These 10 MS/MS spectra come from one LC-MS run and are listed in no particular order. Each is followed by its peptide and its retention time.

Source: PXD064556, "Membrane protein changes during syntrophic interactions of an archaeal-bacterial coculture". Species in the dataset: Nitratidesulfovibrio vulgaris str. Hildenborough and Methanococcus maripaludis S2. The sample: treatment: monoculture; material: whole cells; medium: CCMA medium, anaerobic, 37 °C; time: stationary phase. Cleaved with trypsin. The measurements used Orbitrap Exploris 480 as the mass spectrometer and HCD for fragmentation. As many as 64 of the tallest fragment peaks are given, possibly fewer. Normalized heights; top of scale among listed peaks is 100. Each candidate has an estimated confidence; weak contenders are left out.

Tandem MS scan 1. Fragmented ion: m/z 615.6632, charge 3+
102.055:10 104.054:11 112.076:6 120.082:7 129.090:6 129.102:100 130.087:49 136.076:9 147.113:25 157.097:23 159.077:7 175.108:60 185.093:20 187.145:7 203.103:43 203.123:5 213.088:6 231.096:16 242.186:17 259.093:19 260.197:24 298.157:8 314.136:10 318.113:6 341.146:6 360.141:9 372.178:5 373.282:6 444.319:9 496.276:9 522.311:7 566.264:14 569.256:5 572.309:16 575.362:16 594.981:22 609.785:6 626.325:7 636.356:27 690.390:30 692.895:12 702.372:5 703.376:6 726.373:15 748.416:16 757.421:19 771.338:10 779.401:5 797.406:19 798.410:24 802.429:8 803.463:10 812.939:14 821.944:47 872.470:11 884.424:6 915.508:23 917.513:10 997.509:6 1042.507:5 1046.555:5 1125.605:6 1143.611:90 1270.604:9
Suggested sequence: TTEELKPENIDMAIIK
P(correct): 99%
What each peak is: [(102.06, "imm(E)"), (104.05, "imm(M)"), (129.10, "y1-H2O"), (130.09, "y1-NH3"), (147.11, "y1"), (175.11, "a2"), (185.09, "b2-H2O"), (187.15, "y3++"), (203.10, "b2"), (213.09, "TE-H2O internal"), (231.10, "TE internal"), (242.19, "y2-H2O"), (259.09, "EE internal"), (260.20, "y2"), (314.14, "b3-H2O"), (318.11, "DMA internal"), (341.15, "PEN internal"), (360.14, "TEE internal"), (372.18, "EEL internal"), (373.28, "y3"), (444.32, "y4"), (569.26, "PENID internal"), (572.31, "y10++"), (575.36, "y5"), (636.36, "y11++"), (690.39, "y6"), (692.90, "y12++"), (702.37, "b6"), (748.42, "y13-H2O++"), (757.42, "y13++"), (803.46, "y7"), (812.94, "y14-H2O++"), (821.94, "y14++"), (872.47, "y15++"), (917.51, "y8"), (1042.51, "b9"), (1046.56, "y9"), (1125.61, "y10-H2O"), (1143.61, "y10")]
RT: 28.7 min

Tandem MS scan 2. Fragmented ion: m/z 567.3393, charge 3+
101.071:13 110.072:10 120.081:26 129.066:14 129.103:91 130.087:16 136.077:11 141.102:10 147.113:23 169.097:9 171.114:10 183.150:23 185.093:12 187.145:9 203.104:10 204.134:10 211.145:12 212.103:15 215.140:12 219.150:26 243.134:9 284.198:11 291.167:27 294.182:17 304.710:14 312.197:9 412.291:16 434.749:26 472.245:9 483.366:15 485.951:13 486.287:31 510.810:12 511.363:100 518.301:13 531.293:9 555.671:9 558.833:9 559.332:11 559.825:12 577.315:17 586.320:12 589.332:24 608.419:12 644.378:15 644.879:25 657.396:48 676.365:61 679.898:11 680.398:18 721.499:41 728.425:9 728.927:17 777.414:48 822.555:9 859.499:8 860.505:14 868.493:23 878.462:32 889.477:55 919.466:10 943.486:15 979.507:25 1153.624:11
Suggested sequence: KIAVVPLTTTSANISGK
P(correct): 99%
What each peak is: [(129.10, "y1-H2O"), (130.09, "y1-NH3"), (147.11, "y1"), (204.13, "y2"), (284.20, "IAV internal"), (291.17, "y3"), (304.71, "b6++"), (412.29, "b4"), (483.37, "a5"), (511.36, "b5"), (518.30, "y5"), (586.32, "y12-H2O++"), (589.33, "y6"), (608.42, "b6"), (676.37, "y7"), (721.50, "b7"), (777.41, "y8"), (822.56, "b8"), (878.46, "y9"), (979.51, "y10")]
RT: 22.9 min

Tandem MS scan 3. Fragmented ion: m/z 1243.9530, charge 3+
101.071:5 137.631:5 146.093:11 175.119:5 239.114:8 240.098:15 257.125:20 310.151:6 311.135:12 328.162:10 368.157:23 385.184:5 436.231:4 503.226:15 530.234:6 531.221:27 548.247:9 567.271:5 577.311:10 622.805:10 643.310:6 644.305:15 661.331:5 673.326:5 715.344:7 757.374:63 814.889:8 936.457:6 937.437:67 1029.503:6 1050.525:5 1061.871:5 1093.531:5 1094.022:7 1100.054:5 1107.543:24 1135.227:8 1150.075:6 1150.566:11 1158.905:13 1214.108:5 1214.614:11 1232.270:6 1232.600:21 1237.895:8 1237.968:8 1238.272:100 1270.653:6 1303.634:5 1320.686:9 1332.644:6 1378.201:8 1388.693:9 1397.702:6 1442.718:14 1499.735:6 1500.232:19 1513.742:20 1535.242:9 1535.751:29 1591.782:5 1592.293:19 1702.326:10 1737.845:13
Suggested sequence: QQAGYLADEDVLKIESVLEDPATHGIPSWMFNR
P(correct): 99%
What each peak is: [(101.07, "a1"), (175.12, "y1"), (239.11, "b2-H2O"), (240.10, "b2-NH3"), (257.13, "b2"), (310.15, "b3-H2O"), (311.14, "b3-NH3"), (328.16, "b3"), (368.16, "b4-NH3"), (385.18, "b4"), (436.23, "y3"), (530.23, "b5-H2O"), (531.22, "b5-NH3"), (548.25, "b5"), (567.27, "y4"), (577.31, "PATHGI internal"), (622.81, "y10++"), (644.31, "b6-NH3"), (661.33, "b6"), (673.33, "y11++"), (715.34, "b7-NH3"), (757.37, "y13++"), (814.89, "y14++"), (937.44, "y7"), (1050.53, "y8"), (1093.53, "y19++"), (1100.05, "b20-H2O++"), (1107.54, "y9"), (1150.08, "y20++"), (1214.11, "y21++"), (1214.61, "y21++ isotope"), (1238.27, "p-NH3+++"), (1270.65, "y22++"), (1388.69, "b26-NH3++"), (1499.74, "y26++"), (1500.23, "y26++ isotope"), (1513.74, "y13"), (1535.24, "y27++"), (1535.75, "y27++ isotope")]
RT: 49.4 min

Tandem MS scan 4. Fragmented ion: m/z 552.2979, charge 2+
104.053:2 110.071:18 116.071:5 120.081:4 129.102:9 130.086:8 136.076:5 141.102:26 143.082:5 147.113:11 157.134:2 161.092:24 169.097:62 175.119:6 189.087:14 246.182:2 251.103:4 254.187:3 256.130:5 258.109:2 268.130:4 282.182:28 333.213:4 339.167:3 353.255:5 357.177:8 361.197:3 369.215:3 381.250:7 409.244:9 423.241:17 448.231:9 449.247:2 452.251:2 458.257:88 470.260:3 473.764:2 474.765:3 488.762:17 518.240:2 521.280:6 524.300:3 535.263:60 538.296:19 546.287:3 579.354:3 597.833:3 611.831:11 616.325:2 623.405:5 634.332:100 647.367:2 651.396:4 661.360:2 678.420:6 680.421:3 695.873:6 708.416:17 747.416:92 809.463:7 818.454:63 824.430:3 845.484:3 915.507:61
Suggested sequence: TSPAIVSSWR
P(correct): 99%
What each peak is: [(141.10, "PA-CO internal"), (161.09, "a2"), (169.10, "PA internal"), (175.12, "y1"), (189.09, "b2"), (256.13, "SPA internal"), (268.13, "b3-H2O"), (282.18, "PAI internal"), (339.17, "b4-H2O"), (357.18, "b4"), (361.20, "y2"), (369.22, "SPAI internal"), (381.25, "PAIV internal"), (448.23, "y3"), (449.25, "y8-H2O++"), (452.25, "b5-H2O"), (458.26, "y8++"), (470.26, "b5"), (518.24, "y4-NH3"), (535.26, "y4"), (616.33, "y5-H2O"), (634.33, "y5"), (747.42, "y6"), (818.45, "y7"), (915.51, "y8")]
Likely co-fragmented peptide: RLPAGGVGHMVFVSVK/3 at m/z 551.98, with y1 147.11, y2 246.18, y3 333.21, y5 579.35, b7 651.40, y6 678.42, b8 708.42, y7 809.46
RT: 24.7 min

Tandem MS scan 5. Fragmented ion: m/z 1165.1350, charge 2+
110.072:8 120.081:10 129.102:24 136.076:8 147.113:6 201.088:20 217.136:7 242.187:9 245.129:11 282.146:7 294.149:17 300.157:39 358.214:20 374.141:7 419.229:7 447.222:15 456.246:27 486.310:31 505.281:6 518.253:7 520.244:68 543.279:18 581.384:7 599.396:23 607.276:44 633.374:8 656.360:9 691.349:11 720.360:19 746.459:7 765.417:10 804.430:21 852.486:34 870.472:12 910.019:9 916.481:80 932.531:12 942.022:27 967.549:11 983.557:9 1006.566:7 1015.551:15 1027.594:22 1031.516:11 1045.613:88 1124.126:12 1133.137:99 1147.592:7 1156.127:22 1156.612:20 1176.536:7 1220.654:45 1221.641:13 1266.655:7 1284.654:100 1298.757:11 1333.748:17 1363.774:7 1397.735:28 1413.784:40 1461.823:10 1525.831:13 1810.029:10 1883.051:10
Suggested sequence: EAVFPFLKLPGVDPVLSPEM[Oxidation]K
P(correct): 99%
What each peak is: [(120.08, "imm(F)"), (129.10, "y1-H2O"), (147.11, "y1"), (201.09, "b2"), (217.14, "FP-CO internal"), (242.19, "LK internal"), (245.13, "FP internal"), (282.15, "b3-H2O"), (294.15, "y2"), (300.16, "b3"), (358.21, "PFL internal"), (374.14, "PEM[Oxidation] internal"), (419.23, "a4"), (447.22, "b4"), (456.25, "y4-CH4SO"), (486.31, "PFLK internal"), (505.28, "FPFL internal"), (520.24, "y4"), (543.28, "y5-CH4SO"), (599.40, "PFLKL internal"), (607.28, "y5"), (656.36, "y6-CH4SO"), (691.35, "b6"), (720.36, "y6"), (804.43, "b7"), (852.49, "y8-CH4SO"), (910.02, "y17-CH4SO++"), (916.48, "y8"), (932.53, "b8"), (942.02, "y17++"), (983.56, "y18-CH4SO++"), (1006.57, "y18-H2O++"), (1015.55, "y18++"), (1027.59, "b9-H2O"), (1031.52, "y9"), (1045.61, "b9"), (1133.14, "p-CH4SO++"), (1156.13, "p-H2O++"), (1156.61, "p-NH3++"), (1220.65, "y12-CH4SO"), (1266.66, "y12-H2O"), (1284.65, "y12"), (1298.76, "b12"), (1333.75, "y13-CH4SO"), (1397.74, "y13"), (1413.78, "b13"), (1525.83, "y14"), (1810.03, "b17"), (1883.05, "y17")]
RT: 44.3 min

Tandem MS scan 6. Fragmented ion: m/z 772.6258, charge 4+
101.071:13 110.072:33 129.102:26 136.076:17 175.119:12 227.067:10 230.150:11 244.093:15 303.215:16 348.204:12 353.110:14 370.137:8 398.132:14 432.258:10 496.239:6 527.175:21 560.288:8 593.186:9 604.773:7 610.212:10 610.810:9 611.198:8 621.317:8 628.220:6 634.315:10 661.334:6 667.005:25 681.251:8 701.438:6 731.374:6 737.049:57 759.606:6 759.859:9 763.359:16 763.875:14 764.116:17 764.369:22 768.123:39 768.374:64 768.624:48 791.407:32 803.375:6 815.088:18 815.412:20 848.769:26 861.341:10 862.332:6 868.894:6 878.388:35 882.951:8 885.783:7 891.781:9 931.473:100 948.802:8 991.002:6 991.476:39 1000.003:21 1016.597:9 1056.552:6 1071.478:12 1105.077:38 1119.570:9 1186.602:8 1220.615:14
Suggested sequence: QDGNETAYPIHPSNVMITKLDESDEKR
P(correct): 99%
What each peak is: [(101.07, "a1"), (110.07, "imm(H)"), (136.08, "imm(Y)"), (175.12, "y1"), (227.07, "b2-NH3"), (230.15, "TK internal"), (244.09, "b2"), (303.22, "y2"), (348.20, "PIH internal"), (398.13, "b4-NH3"), (432.26, "y3"), (496.24, "y8++"), (527.18, "b5-NH3"), (560.29, "y9++"), (604.77, "b11-H2O++"), (610.81, "y10++"), (621.32, "y16+++"), (628.22, "b6-NH3"), (634.32, "y5"), (667.01, "y17+++"), (737.05, "y19+++"), (763.36, "y6"), (768.12, "p-H2O++++"), (768.37, "p-NH3++++"), (768.62, "p-NH3++++ isotope"), (791.41, "y20+++"), (803.38, "b15-H2O++"), (815.09, "y21+++"), (848.77, "y22+++"), (861.34, "b8-H2O"), (862.33, "b8-NH3"), (868.89, "b16-H2O++"), (878.39, "y7"), (882.95, "y15++"), (891.78, "y23+++"), (931.47, "y16++"), (948.80, "y25+++"), (991.00, "y17-H2O++"), (991.48, "y8"), (1000.00, "y17++"), (1056.55, "y18++"), (1071.48, "b10-H2O"), (1105.08, "y19++"), (1119.57, "y9"), (1186.60, "y20++"), (1220.62, "y10")]
RT: 24.5 min

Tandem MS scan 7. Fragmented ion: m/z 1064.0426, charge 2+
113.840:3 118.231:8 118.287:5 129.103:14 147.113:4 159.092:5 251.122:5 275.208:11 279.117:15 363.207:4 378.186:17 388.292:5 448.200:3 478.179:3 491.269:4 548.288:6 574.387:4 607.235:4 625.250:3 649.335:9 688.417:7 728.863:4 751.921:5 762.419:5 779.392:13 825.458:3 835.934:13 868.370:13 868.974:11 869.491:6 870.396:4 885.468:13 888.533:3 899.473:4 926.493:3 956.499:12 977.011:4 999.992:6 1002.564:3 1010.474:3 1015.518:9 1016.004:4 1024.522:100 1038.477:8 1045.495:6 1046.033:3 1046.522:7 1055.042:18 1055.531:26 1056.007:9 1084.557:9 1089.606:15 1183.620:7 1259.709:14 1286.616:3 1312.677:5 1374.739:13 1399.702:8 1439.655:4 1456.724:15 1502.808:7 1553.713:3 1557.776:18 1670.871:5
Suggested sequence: SSTDSFKDGISNSINWLKK
P(correct): 99%
What each peak is: [(129.10, "y1-H2O"), (147.11, "y1"), (159.09, "imm(W)"), (275.21, "y2"), (388.29, "y3"), (478.18, "b5"), (607.24, "b6-H2O"), (625.25, "b6"), (688.42, "y5"), (751.92, "y13++"), (825.46, "y14++"), (868.37, "b8"), (868.97, "y15++"), (870.40, "b16++"), (888.53, "y7"), (926.49, "y16++"), (977.01, "y17++"), (1038.48, "b10"), (1055.04, "p-H2O++"), (1055.53, "p-NH3++"), (1089.61, "y9"), (1259.71, "y11"), (1374.74, "y12"), (1439.66, "b14"), (1553.71, "b15")]
RT: 30.9 min

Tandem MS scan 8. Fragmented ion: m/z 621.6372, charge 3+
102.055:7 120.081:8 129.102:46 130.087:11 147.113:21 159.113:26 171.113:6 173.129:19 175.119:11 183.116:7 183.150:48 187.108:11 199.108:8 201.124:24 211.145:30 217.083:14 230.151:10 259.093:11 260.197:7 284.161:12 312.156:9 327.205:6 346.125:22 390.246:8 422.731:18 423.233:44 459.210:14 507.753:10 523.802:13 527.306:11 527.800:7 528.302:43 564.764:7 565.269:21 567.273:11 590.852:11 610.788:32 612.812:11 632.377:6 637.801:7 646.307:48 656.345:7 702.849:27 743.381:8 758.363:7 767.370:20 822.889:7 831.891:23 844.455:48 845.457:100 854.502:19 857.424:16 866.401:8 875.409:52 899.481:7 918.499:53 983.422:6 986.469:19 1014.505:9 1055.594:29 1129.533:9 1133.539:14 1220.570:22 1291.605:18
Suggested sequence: ISEEIASFENSEHSKR
P(correct): 99%
What each peak is: [(102.06, "imm(E)"), (120.08, "imm(F)"), (173.13, "a2"), (175.12, "y1"), (183.12, "b2-H2O"), (201.12, "b2"), (312.16, "b3-H2O"), (346.13, "SEE internal"), (390.25, "y3"), (459.21, "b4"), (527.31, "y4"), (567.27, "y9++"), (610.79, "y10++"), (646.31, "y11++"), (656.35, "y5"), (702.85, "y12++"), (743.38, "y6"), (758.36, "y13-H2O++"), (767.37, "y13++"), (822.89, "y14-H2O++"), (831.89, "y14++"), (857.42, "y7"), (866.40, "y15-H2O++"), (875.41, "y15++"), (986.47, "y8"), (1133.54, "y9"), (1220.57, "y10"), (1291.61, "y11")]
RT: 18.0 min

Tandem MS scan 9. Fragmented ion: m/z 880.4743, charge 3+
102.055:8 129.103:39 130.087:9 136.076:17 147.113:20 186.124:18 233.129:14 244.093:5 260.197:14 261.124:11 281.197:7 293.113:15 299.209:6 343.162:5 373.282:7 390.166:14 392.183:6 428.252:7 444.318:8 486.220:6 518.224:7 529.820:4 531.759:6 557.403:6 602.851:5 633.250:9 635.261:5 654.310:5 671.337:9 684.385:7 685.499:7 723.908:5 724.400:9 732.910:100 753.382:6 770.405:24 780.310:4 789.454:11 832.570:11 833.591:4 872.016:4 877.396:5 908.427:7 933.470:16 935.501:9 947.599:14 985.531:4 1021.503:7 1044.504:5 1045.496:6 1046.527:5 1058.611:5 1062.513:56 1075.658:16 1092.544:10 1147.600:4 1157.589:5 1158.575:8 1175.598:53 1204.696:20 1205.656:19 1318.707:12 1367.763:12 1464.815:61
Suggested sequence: GKLENEVYEIPYEQDFKIALLK
P(correct): 99%
What each peak is: [(102.06, "imm(E)"), (129.10, "y1-H2O"), (130.09, "y1-NH3"), (136.08, "imm(Y)"), (147.11, "y1"), (186.12, "b2"), (233.13, "PY-CO internal"), (244.09, "EN internal"), (260.20, "y2"), (261.12, "PY internal"), (281.20, "b3-H2O"), (293.11, "YE internal"), (299.21, "b3"), (343.16, "NEV internal"), (373.28, "y3"), (390.17, "PYE internal"), (392.18, "EVY internal"), (428.25, "b4"), (444.32, "y4"), (486.22, "LENE internal"), (518.22, "PYEQ internal"), (529.82, "y9-NH3++"), (531.76, "b9++"), (557.40, "y5"), (602.85, "y10++"), (633.25, "PYEQD internal"), (654.31, "b6-NH3"), (671.34, "b6"), (684.39, "y11++"), (685.50, "y6"), (723.91, "y12-H2O++"), (724.40, "y12-NH3++"), (732.91, "y12++"), (753.38, "b7-NH3"), (770.41, "b7"), (789.45, "y13++"), (832.57, "y7"), (933.47, "b8"), (935.50, "y15++"), (947.60, "y8"), (1044.50, "b9-H2O"), (1045.50, "b9-NH3"), (1062.51, "b9"), (1075.66, "y9"), (1147.60, "a10"), (1157.59, "b10-H2O"), (1158.58, "b10-NH3"), (1175.60, "b10"), (1204.70, "y10"), (1367.76, "y11"), (1464.82, "y12")]
RT: 38.4 min

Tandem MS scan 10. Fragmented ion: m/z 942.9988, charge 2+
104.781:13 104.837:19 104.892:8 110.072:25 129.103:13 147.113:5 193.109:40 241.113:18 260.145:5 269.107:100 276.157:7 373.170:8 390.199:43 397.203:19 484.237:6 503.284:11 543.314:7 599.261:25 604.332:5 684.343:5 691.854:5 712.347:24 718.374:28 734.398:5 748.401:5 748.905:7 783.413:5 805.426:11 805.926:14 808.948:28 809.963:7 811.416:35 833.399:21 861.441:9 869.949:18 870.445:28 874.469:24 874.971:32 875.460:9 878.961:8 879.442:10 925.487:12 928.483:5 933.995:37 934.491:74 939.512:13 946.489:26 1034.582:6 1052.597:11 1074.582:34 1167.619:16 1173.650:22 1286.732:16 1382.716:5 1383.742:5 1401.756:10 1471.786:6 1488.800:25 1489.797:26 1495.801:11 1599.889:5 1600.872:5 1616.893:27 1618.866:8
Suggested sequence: HMKSDIVKLDNTINEK
P(correct): 99%
What each peak is: [(110.07, "imm(H)"), (129.10, "y1-H2O"), (147.11, "y1"), (241.11, "a2"), (260.15, "MK internal"), (269.11, "b2"), (276.16, "y2"), (373.17, "y3-NH3"), (390.20, "y3"), (397.20, "b3"), (484.24, "b4"), (503.28, "y4"), (599.26, "b5"), (604.33, "y5"), (691.85, "b12++"), (712.35, "b6"), (718.37, "y6"), (748.40, "b13++"), (748.91, "b13++ isotope"), (805.43, "b14++"), (805.93, "b14++ isotope"), (808.95, "y14++"), (811.42, "b7"), (833.40, "y7"), (861.44, "b15-NH3++"), (869.95, "b15++"), (870.45, "b15++ isotope"), (874.47, "y15++"), (874.97, "y15++ isotope"), (928.48, "y8-H2O"), (934.00, "p-H2O++"), (934.49, "p-NH3++"), (939.51, "b8"), (946.49, "y8"), (1034.58, "b9-H2O"), (1052.60, "b9"), (1074.58, "y9"), (1167.62, "b10"), (1173.65, "y10"), (1286.73, "y11"), (1382.72, "b12"), (1383.74, "y12-H2O"), (1401.76, "y12"), (1488.80, "y13"), (1489.80, "y13 isotope"), (1495.80, "b13"), (1616.89, "y14")]
RT: 15.6 min